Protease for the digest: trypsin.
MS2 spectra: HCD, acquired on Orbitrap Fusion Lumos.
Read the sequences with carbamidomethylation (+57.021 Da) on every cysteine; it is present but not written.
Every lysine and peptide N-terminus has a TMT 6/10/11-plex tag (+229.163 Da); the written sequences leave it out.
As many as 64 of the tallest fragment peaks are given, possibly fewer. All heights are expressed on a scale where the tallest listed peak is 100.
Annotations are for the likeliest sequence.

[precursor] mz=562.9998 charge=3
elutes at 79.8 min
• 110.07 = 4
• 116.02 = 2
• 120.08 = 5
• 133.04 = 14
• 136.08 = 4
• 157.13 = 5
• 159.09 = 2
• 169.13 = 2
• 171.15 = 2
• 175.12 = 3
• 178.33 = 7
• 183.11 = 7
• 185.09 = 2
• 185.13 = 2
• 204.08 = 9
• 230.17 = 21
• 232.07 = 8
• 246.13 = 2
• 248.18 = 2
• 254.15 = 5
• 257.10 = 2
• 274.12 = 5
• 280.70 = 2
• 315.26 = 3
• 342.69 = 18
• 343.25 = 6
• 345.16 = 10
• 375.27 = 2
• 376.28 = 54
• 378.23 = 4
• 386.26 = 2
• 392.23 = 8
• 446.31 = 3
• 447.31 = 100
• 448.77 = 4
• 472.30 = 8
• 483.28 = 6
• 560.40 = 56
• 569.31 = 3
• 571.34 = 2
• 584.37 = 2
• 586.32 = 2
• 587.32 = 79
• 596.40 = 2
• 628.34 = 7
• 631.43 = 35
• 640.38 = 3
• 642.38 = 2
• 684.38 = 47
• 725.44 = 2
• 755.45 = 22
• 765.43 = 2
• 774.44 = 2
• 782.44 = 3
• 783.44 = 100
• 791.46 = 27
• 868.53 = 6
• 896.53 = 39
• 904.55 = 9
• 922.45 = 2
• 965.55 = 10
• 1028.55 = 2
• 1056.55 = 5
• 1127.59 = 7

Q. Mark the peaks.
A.
| m/z | ion |
|---|---|
| 133.04 | immonium C(cam) |
| 157.13 | int(AL-CO) |
| 185.13 | int(AL) |
| 204.08 | int(CA-CO) |
| 230.17 | cleaved tag |
| 232.07 | int(CA) |
| 246.13 | int(LC-CO) |
| 274.12 | int(LC) |
| 280.70 | y(3)²⁺ |
| 315.26 | a(1) |
| 343.25 | b(1) |
| 345.16 | int(LCA) |
| 376.28 | y(1) |
| 447.31 | y(2) |
| 472.30 | b(2) |
| 560.40 | y(3) |
| 569.31 | b(3)-H2O |
| 587.32 | b(3) |
| 631.43 | y(4) |
| 684.38 | b(4) |
| 755.45 | a(5) |
| 765.43 | b(5)-H2O |
| 774.44 | y(5)-NH3 |
| 783.44 | b(5) |
| 791.46 | y(5) |
| 868.53 | a(6) |
| 896.53 | b(6) |
| 904.55 | y(6) |
| 1056.55 | b(7) |
| 1127.59 | b(8) |

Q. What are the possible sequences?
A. LEDPVLCALAK 0.99

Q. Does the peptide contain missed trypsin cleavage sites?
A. Zero missed sites.

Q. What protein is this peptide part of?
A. Aldo-keto reductase family 1 member C1 (AKR1C1, Q04828), residues 236 to 246 (other genes whose proteins hold it: 3).

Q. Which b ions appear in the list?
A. b1, b2, b3, b4, b5, b6, b7 and b8.

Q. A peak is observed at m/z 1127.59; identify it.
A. The peak at m/z 1127.59 is assigned to b(8), which represents the first 8 residues (LEDPVLCA), charge 1+.